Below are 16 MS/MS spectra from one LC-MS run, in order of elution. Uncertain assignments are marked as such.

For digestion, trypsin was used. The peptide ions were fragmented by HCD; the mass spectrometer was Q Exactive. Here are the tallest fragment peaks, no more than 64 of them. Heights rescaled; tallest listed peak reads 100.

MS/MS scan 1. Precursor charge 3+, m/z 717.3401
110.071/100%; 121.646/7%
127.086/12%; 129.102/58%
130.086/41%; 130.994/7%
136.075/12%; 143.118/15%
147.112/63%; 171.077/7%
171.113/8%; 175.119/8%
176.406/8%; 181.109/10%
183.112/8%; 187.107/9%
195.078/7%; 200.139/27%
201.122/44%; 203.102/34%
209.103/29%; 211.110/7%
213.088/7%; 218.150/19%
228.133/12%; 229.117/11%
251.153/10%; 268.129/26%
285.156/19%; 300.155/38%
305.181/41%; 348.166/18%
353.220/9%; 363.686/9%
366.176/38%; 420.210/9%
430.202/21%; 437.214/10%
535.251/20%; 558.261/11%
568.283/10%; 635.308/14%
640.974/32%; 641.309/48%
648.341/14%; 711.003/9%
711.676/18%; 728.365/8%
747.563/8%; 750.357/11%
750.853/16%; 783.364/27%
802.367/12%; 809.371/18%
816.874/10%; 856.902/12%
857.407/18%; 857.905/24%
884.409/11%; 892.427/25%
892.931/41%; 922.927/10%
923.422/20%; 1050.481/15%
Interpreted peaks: 147.112: y(1); 218.150: y(2); 305.181: y(3); 420.210: y(4); 648.341: y(12)++; 857.407: y(15)++; 892.931: y(16)++; 641.309: y(17)+++; 229.117: b(2); 366.176: b(3); 437.214: b(4); 750.853: b(13)++; 923.422: b(16)++; 129.102: y(1)-H2O; 130.086: y(1)-NH3; 200.139: y(2)-H2O; 884.409: y(16)-NH3++; 211.110: b(2)-H2O; 348.166: b(3)-H2O; 856.902: b(15)-H2O++; 201.122: a(2); 711.676: p-NH3+++; 181.109: internal HA-CO; 209.103: internal HA; 353.220: internal PALA; 110.071: imm H; 857.905: y(15)++ M+1
Call: DLHAC(cam)Q(deam)EHRPALAMVDSAK
Probability: 0.95
Precursor mass error: -2.8 ppm
Explained intensity: 59%

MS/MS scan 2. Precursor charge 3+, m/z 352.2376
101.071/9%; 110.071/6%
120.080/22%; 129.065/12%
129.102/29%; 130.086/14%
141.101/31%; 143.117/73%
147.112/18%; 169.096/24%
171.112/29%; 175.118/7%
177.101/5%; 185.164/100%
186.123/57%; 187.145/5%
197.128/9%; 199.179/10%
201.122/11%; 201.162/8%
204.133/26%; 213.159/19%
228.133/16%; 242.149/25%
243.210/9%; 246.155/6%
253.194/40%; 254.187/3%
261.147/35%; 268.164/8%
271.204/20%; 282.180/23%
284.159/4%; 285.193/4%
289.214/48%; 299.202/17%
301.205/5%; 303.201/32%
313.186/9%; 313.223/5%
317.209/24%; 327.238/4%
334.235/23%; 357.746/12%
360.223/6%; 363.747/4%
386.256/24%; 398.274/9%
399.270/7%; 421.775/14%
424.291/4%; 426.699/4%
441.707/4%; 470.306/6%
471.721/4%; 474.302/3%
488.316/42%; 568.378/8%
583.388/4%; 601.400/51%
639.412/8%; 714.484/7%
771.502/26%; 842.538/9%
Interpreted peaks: 147.112: y(1); 204.133: y(2); 303.201: y(3); 488.316: y(4); 601.400: y(5); 301.205: y(5)++; 714.484: y(6); 357.746: y(6)++; 771.502: y(7); 386.256: y(7)++; 842.538: y(8); 421.775: y(8)++; 213.159: b(2); 129.102: y(1)-H2O; 130.086: y(1)-NH3; 186.123: y(2)-H2O; 285.193: y(3)-H2O; 470.306: y(4)-H2O; 185.164: a(2); 228.133: internal VAG; 242.149: internal AGL; 398.274: internal LK(cam)V
Call: IVAGLLK(cam)VGK
Probability: 0.75

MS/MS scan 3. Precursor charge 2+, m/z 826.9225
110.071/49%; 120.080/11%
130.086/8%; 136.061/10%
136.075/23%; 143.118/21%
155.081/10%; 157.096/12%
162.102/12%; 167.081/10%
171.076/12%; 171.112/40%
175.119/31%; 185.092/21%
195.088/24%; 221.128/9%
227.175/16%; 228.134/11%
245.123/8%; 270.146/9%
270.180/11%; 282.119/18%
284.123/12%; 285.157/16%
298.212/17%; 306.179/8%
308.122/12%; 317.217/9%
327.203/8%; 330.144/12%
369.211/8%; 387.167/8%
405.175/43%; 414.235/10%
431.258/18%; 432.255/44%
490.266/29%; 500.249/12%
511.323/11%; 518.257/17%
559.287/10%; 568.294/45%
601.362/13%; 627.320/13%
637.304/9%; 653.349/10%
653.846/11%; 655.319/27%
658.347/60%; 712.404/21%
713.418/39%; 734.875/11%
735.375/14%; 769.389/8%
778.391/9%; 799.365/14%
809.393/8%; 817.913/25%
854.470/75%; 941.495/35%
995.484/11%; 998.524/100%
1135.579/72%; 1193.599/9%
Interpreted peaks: 175.119: y(1); 432.255: y(4); 658.347: y(6); 854.470: y(8); 941.495: y(9); 998.524: y(10); 1135.579: y(11); 568.294: y(11)++; 653.349: y(13)++; 734.875: y(14)++; 778.391: y(15)++; 185.092: b(2); 405.175: b(4); 518.257: b(5); 655.319: b(6); 799.365: b(8); 995.484: b(10); 245.123: y(2)-NH3; 559.287: y(11)-H2O++; 769.389: y(15)-H2O++; 167.081: b(2)-H2O; 330.144: b(3)-H2O; 387.167: b(4)-H2O; 500.249: b(5)-H2O; 637.304: b(6)-H2O; 157.096: a(2); 490.266: a(5); 627.320: a(6); 817.913: p-H2O++; 143.118: internal GI-CO; 171.112: internal GI; 195.088: internal HG; 282.119: internal HGS; 284.123: internal PEG; 308.122: internal SYG; 110.071: imm H; 136.075: imm Y; 653.846: y(13)++ M+1; 735.375: y(14)++ M+1
Call: PSYGIHGSPVPEGISR
Probability: 0.99
Precursor mass error: -0.8 ppm
Explained intensity: 76%

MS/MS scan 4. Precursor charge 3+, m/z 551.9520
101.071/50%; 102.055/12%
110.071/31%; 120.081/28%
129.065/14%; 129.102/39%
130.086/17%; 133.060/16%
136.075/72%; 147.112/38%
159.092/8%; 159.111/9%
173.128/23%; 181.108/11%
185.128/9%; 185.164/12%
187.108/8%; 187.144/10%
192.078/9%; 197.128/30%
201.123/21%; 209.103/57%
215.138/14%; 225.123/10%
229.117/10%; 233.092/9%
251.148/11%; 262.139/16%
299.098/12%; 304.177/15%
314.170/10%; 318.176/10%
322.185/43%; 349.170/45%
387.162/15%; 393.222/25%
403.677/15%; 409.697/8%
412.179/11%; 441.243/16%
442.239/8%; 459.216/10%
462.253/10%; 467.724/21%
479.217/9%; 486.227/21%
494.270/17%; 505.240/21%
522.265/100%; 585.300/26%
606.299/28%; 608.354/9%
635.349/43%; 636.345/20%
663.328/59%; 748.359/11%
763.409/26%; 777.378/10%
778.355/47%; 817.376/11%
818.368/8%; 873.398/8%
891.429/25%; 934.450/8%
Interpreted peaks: 147.112: y(1); 505.240: y(4); 606.299: y(5); 387.162: b(3); 486.227: b(4); 585.300: b(5); 748.359: b(6); 934.450: b(8); 467.724: b(8)++; 129.102: y(1)-H2O; 130.086: y(1)-NH3; 441.243: y(4)-CH4SO; 817.376: b(7)-H2O; 818.368: b(7)-NH3; 459.216: b(8)-NH3++; 314.170: internal DVV; 136.075: imm Y
Call: RDDVVYSVLTPNM(ox)K picked at isotope +1
Probability: 0.90
Other contenders: RDDVVYSVLTP(ox)NMK picked at isotope +1, probability 0.10
Positional isomers that this scan does not fully resolve.
Explained intensity: 27%

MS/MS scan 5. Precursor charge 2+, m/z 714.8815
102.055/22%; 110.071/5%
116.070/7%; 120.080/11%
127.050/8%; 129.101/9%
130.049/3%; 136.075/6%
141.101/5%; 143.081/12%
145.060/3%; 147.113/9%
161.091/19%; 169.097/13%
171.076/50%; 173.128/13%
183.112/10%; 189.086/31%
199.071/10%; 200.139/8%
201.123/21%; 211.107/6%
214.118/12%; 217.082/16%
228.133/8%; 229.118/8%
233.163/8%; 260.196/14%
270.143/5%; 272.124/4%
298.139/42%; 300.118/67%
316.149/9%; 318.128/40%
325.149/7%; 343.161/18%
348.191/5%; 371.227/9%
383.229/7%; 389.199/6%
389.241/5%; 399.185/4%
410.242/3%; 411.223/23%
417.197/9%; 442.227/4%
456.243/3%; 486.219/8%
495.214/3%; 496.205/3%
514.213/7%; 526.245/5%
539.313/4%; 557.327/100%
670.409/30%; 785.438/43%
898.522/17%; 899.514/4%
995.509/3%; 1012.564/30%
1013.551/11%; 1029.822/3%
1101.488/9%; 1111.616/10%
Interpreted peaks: -
Call: no peptide assigned

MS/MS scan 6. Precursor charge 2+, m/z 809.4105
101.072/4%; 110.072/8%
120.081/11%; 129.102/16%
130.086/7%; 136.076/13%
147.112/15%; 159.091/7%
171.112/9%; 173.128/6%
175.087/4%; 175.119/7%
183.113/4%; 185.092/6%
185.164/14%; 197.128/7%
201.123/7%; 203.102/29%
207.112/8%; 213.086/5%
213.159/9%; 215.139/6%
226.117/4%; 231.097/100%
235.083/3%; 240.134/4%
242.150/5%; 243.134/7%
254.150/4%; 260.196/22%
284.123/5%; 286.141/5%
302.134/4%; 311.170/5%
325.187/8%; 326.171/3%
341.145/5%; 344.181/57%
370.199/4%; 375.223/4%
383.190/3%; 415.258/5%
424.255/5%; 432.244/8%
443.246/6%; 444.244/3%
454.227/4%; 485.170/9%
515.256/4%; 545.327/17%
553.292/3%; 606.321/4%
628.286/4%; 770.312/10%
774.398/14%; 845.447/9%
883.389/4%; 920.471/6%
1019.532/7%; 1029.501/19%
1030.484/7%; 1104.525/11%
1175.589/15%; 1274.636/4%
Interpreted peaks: 147.112: y(1); 260.196: y(2); 375.223: y(3); 432.244: y(4); 545.327: y(5); 774.398: y(8); 1104.525: y(11); 1274.636: y(13); 231.097: b(2); 344.181: b(3); 443.246: b(4); 129.102: y(1)-H2O; 130.086: y(1)-NH3; 1029.501: y(10)-H2O; 1030.484: y(10)-NH3; 515.256: y(10)-H2O++; 213.086: b(2)-H2O; 326.171: b(3)-H2O; 553.292: b(6)-H2O; 203.102: a(2); 171.112: internal VA; 185.164: internal LV-CO; 213.159: internal LV; 215.139: internal EL-CO; 243.134: internal EL; 286.141: internal GDI; 159.091: imm W
Call: TELVAGW(ox)AGGDIGDLK
Probability: 0.75

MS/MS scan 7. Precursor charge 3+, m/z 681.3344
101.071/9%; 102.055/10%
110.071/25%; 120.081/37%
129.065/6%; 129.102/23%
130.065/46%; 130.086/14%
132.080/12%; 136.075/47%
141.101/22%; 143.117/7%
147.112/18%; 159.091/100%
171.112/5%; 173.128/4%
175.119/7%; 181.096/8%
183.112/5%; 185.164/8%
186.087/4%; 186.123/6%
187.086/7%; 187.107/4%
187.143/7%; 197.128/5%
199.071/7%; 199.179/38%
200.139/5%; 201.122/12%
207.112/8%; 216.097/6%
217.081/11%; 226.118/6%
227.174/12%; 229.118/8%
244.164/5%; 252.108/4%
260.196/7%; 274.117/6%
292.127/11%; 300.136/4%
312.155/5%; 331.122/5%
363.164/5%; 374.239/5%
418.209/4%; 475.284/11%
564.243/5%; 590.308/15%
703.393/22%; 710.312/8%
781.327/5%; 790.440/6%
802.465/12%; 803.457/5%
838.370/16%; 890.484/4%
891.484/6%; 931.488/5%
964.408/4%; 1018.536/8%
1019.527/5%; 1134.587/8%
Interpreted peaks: 147.112: y(1); 260.196: y(2); 374.239: y(3); 475.284: y(4); 590.308: y(5); 703.393: y(6); 802.465: y(7); 1018.536: y(9); 418.209: b(3); 710.312: b(5); 838.370: b(6); 129.102: y(1)-H2O; 130.086: y(1)-NH3; 300.136: b(2)-NH3; 564.243: b(4)-NH3; 331.122: internal DTN; 101.071: imm Q; 102.055: imm E; 136.075: imm Y; 159.091: imm W
Call: K(cam)MTYEQWSEVIDTNLK
Probability: 0.70

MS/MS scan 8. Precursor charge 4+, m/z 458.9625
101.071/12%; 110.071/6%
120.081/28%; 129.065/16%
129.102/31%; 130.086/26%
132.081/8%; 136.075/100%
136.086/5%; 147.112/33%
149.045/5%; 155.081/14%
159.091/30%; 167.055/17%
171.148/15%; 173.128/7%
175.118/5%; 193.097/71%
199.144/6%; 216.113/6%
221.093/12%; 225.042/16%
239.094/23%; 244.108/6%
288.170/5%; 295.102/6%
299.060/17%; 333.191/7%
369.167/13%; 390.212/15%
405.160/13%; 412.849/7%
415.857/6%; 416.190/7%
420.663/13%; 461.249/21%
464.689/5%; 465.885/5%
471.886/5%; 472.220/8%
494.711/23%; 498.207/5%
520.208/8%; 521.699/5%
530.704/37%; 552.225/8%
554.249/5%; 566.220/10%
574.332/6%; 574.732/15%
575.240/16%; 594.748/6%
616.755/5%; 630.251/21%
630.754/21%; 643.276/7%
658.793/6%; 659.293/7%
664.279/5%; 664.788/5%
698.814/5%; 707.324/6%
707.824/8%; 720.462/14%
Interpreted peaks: 147.112: y(1); 333.191: y(2); 390.212: y(3); 461.249: y(4); 574.332: y(5); 658.793: y(12)++; 707.324: y(13)++; 221.093: b(2); 129.102: y(1)-H2O; 130.086: y(1)-NH3; 698.814: y(13)-NH3++; 193.097: a(2); 129.065: internal AG; 155.081: internal PG; 216.113: internal GW-CO; 244.108: internal GW; 101.071: imm Q; 120.081: imm F; 136.075: imm Y; 159.091: imm W; 659.293: y(12)++ M+1; 707.824: y(13)++ M+1
Call: GYAGAPGVFSDAQIAGWK with a calcium ion in place of two protons (+37.947 Da) (unlocalised)
Probability: 0.40

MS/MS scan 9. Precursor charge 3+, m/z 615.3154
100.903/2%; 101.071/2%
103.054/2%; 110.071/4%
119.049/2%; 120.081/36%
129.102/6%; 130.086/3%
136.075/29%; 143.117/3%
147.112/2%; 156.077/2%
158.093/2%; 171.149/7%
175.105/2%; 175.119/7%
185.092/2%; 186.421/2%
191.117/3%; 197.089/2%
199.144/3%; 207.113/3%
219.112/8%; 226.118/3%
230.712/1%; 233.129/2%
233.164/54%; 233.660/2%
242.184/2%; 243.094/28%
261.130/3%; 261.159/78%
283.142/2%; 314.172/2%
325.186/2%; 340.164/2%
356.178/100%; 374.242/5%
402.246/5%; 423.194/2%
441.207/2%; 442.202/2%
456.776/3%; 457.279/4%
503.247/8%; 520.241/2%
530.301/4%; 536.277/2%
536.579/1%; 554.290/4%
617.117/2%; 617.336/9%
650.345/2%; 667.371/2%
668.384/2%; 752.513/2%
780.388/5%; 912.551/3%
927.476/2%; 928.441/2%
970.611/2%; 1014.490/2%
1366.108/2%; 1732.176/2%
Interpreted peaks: 175.119: y(1); 402.246: y(4); 530.301: y(5); 617.336: y(6); 780.388: y(7); 927.476: y(8); 1014.490: y(9); 226.118: b(2); 340.164: b(3); 441.207: b(4); 554.290: b(5); 667.371: b(6); 158.093: y(1)-NH3; 423.194: b(4)-H2O; 536.277: b(5)-H2O; 650.345: b(6)-NH3; 101.071: imm Q; 120.081: imm F; 136.075: imm Y
Call: PQNTLLYSFYSQGAVR
Probability: 0.99
Precursor mass error: -1.1 ppm
Explained intensity: 25%

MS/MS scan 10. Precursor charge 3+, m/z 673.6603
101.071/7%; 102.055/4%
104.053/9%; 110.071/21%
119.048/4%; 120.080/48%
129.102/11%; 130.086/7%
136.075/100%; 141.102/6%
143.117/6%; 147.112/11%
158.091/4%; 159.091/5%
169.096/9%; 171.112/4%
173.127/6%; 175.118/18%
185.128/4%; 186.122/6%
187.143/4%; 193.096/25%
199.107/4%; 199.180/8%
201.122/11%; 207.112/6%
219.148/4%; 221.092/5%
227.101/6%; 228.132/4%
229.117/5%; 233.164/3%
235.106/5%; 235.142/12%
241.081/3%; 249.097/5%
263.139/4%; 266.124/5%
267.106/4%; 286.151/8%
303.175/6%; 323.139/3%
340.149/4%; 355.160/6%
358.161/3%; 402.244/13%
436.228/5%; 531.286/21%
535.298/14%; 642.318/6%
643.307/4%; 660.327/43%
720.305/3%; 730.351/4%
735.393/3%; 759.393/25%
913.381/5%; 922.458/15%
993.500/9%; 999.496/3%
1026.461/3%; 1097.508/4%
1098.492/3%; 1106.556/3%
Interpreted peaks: 175.118: y(1); 303.175: y(2); 402.244: y(3); 531.286: y(4); 660.327: y(5); 759.393: y(6); 922.458: y(7); 993.500: y(8); 221.092: b(2); 913.381: b(8); 1026.461: b(9); 1097.508: b(10); 158.091: y(1)-NH3; 286.151: y(2)-NH3; 642.318: y(5)-H2O; 643.307: y(5)-NH3; 193.096: a(2); 185.128: internal LA; 201.122: internal VE-CO; 207.112: internal AY-CO; 228.132: internal VQ; 229.117: internal VE; 235.106: internal AY; 235.142: internal YV-CO; 263.139: internal YV; 340.149: internal VEE-H2O; 358.161: internal VEE; 101.071: imm Q; 102.055: imm E; 104.053: imm M; 120.080: imm F; 136.075: imm Y
Call: GYFGDK(cam)GMLAYVEEVQR
Probability: 0.60
Other contenders: GYFGDKGM(cam)LAYVEEVQR, probability 0.05
Positional isomers that this scan does not fully resolve.

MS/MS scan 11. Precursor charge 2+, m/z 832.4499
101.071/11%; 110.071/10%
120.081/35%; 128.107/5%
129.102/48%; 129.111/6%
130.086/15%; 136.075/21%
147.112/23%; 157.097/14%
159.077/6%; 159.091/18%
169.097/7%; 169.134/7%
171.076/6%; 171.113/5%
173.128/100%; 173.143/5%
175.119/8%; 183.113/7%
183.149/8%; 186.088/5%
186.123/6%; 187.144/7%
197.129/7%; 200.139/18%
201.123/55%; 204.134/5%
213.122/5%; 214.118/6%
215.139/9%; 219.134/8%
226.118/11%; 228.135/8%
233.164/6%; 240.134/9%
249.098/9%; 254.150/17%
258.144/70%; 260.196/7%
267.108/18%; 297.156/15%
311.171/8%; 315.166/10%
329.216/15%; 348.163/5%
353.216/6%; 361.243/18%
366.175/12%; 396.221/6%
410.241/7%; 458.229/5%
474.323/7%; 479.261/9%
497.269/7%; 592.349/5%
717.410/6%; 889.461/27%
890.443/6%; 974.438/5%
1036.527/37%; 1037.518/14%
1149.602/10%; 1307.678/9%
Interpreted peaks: 147.112: y(1); 260.196: y(2); 361.243: y(3); 474.323: y(4); 717.410: y(6); 889.461: y(8); 1036.527: y(9); 1149.602: y(10); 1307.678: y(12); 201.123: b(2); 258.144: b(3); 129.102: y(1)-H2O; 130.086: y(1)-NH3; 183.113: b(2)-H2O; 240.134: b(3)-H2O; 396.221: b(5)-H2O; 497.269: b(6)-H2O; 173.128: a(2); 157.097: internal VG; 159.077: internal GT; 187.144: internal TI-CO; 197.129: internal TI-H2O; 214.118: internal GVG; 215.139: internal TI; 315.166: internal GVGT; 120.081: imm F
Call: TVGVGTIFGDNEITLK
Probability: 0.99
Precursor mass error: +1.4 ppm
Explained intensity: 62%
Termini: one end was not made by the enzyme

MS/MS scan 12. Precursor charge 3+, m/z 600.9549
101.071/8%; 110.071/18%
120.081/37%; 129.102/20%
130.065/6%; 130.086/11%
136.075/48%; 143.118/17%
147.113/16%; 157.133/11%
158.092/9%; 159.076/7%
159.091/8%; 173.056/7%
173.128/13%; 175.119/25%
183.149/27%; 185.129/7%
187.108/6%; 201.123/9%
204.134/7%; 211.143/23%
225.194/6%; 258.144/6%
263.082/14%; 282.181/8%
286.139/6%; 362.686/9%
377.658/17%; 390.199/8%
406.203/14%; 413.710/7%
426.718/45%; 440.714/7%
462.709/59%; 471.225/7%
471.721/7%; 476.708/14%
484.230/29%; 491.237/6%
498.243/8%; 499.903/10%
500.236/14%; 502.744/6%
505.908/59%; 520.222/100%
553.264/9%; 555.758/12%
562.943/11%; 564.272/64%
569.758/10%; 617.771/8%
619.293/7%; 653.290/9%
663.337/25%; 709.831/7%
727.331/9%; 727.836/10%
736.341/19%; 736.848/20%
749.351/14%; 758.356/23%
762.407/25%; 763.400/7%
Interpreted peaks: 175.119: y(1); 406.203: y(4); 564.272: y(6); 663.337: y(7); 762.407: y(8); 617.771: y(12)++; 653.290: y(13)++; 709.831: y(14)++; 758.356: y(15)++; 505.908: y(15)+++; 173.056: b(2); 286.139: b(3); 158.092: y(1)-NH3; 749.351: y(15)-H2O++; 258.144: a(3); 282.181: internal PLA; 136.075: imm Y
Call: DGIPLAYVGDVVGTGSSR + a potassium ion in place of a proton (+37.956 Da) (site open)
Probability: 0.90

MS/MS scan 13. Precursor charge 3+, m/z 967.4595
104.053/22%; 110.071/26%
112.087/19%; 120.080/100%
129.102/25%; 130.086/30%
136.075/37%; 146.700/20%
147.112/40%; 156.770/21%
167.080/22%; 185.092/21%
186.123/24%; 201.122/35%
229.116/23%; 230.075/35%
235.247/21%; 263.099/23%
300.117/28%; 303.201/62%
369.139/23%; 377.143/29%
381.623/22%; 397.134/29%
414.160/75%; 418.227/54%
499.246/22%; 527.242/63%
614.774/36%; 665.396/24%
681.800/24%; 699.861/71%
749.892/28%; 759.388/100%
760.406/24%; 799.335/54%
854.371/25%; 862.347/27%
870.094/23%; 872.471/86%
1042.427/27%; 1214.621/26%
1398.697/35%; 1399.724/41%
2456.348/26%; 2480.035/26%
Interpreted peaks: 147.112: y(1); 303.201: y(3); 418.227: y(4); 759.388: y(8); 872.471: y(9); 1214.621: y(12); 1398.697: y(14); 699.861: y(14)++; 799.335: b(8); 129.102: y(1)-H2O; 130.086: y(1)-NH3; 167.080: internal PS-H2O; 185.092: internal PS; 201.122: internal VE-CO; 229.116: internal VE; 230.075: internal DN; 263.099: internal FD; 300.117: internal PSD; 377.143: internal FDN; 414.160: internal PSDN; 527.242: internal PSDNI; 104.053: imm M; 110.071: imm H; 120.080: imm F
Call: GSHTGEMVFDNVEVPSDNILGGLNN(deam)GVK
Probability: 0.90
Precursor mass error: -3.1 ppm
Explained intensity: 66%

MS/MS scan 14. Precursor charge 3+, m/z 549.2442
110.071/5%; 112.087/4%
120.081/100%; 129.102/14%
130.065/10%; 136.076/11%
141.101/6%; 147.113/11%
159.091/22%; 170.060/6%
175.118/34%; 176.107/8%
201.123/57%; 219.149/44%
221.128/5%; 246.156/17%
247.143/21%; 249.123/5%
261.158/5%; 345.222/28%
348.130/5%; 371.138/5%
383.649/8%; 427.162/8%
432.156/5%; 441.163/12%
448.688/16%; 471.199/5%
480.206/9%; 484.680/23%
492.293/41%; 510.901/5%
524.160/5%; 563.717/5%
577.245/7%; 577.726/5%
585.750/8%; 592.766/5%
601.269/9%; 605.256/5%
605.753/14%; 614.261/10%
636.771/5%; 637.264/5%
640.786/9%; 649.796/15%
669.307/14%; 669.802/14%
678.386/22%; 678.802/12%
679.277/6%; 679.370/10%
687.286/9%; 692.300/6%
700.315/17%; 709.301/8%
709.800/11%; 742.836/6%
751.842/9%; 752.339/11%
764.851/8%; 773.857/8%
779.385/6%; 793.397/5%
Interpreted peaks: 175.118: y(1); 246.156: y(2); 345.222: y(3); 492.293: y(4); 480.206: y(8)++; 601.269: y(10)++; 709.301: y(12)++; 510.901: y(13)+++; 471.199: y(8)-H2O++; 592.766: y(10)-NH3++; 700.315: y(12)-H2O++; 669.307: b(6)-H2O; 201.123: a(2); 219.149: internal FV-CO; 247.143: internal FV; 112.087: imm R-NH3; 120.081: imm F; 159.091: imm W; 709.800: y(12)++ M+1
Call: DLTDIEGADWFVAR with a potassium ion in place of a proton (+37.956 Da); the site is not settled
Probability: 0.90

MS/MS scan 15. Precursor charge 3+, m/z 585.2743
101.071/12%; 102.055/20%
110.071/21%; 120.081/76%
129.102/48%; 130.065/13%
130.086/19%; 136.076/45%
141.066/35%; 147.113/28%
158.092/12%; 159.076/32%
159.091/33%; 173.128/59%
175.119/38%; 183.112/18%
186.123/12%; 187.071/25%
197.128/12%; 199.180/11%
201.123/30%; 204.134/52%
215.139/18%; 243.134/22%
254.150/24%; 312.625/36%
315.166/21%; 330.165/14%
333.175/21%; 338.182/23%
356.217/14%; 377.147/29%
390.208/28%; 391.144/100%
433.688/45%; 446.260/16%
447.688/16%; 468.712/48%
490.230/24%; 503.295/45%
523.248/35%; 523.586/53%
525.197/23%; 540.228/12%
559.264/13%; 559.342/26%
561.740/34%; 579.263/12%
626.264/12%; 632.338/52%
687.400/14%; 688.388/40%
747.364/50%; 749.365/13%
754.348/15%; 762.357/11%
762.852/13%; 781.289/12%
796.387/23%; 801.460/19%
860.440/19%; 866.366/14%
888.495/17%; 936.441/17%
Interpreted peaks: 175.119: y(1); 390.208: y(3); 503.295: y(4); 632.338: y(5); 747.364: y(6); 860.440: y(7); 187.071: b(2); 781.289: b(7); 158.092: y(1)-NH3; 159.076: a(2); 579.263: p-H2O+++; 102.055: imm E; 159.091: imm W
Call: ADAGWIEIIDELNTR, carrying a calcium ion in place of two protons (+37.947 Da) at an undetermined site
Probability: 0.90

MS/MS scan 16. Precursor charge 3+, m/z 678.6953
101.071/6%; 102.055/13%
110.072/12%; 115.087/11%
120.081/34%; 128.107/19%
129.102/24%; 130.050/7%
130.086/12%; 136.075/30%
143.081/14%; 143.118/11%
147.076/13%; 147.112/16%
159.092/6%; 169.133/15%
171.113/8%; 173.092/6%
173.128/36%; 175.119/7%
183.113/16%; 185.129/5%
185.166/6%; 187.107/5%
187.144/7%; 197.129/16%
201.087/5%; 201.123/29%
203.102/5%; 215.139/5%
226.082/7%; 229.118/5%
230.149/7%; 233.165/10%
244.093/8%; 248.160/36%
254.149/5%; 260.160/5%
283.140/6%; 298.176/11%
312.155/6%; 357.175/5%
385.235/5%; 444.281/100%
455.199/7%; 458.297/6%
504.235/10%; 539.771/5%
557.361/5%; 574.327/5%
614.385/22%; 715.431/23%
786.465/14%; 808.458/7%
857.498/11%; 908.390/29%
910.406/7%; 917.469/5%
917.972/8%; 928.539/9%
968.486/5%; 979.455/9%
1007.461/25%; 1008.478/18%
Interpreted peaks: 147.112: y(1); 248.160: y(2); 444.281: y(4); 557.361: y(5); 614.385: y(6); 715.431: y(7); 786.465: y(8); 857.498: y(9); 928.539: y(10); 917.469: y(18)++; 201.123: b(2); 908.390: b(8); 1007.461: b(9); 129.102: y(1)-H2O; 130.086: y(1)-NH3; 230.149: y(2)-H2O; 183.113: b(2)-H2O; 173.128: a(2); 115.087: internal AA-CO; 143.081: internal AA; 143.118: internal VA-CO; 169.133: internal PV-CO; 171.113: internal VA; 173.092: internal AT; 185.129: internal IA; 197.129: internal PV; 201.087: internal AE; 226.082: internal NE-H2O; 229.118: internal EV; 244.093: internal NE; 298.176: internal PVT; 357.175: internal NEI; 102.055: imm E; 917.972: y(18)++ M+1
Call: VTENEIAEVVAAATGIPVTK + a sodium ion in place of a proton (+21.982 Da) (site open)
Probability: 0.90